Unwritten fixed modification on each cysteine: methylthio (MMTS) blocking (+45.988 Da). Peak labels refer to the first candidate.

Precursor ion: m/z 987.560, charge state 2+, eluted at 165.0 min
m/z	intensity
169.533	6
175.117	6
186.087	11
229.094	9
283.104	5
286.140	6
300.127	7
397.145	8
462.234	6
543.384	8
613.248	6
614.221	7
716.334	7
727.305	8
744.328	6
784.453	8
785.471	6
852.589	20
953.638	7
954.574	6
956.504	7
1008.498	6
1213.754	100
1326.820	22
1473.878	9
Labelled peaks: 543.38 -> y5 | 852.59 -> y8 +PLV | 953.64 -> y9 +T | 1213.75 -> y11 +PY | 186.09 -> b2 +NA | 300.13 -> b3 +N | 283.10 -> b3-NH3 | 397.15 -> b4-NH3 | 744.33 -> b7-NH3 | 229.09 -> NN internal | 462.23 -> NSFL internal
Best hit: NANNSFLPYTPLVLVALK
How sure: high, 90%
Elemental formula: C93H148N22O25 | Share of listed intensity explained: 63% | Cleavages seen: 6 of 17 | Species: Saccharomyces cerevisiae | Observed mass: 1973.105 Da

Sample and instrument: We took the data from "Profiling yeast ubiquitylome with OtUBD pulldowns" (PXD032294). Organism(s): Saccharomyces cerevisiae. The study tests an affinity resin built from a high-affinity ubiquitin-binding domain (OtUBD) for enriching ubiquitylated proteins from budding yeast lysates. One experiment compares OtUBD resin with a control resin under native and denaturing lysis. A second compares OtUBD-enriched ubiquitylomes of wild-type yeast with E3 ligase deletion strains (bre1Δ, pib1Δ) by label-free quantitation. Yeast grown in YPD to mid-log phase and lysed by cryogrinding with NEM. Lysate was native or urea-denatured, then pulled down with OtUBD or control resin and eluted with glycine pH 2.5. Proteins were MMTS-alkylated, trypsin-digested and analysed by LC-MS/MS on a Q Exactive. Recorded for this sample: material: whole cell lysate, affinity pulldown eluate; medium: YPD; time: mid-exponential phase. The protease here was trypsin. MS instrument: Q Exactive.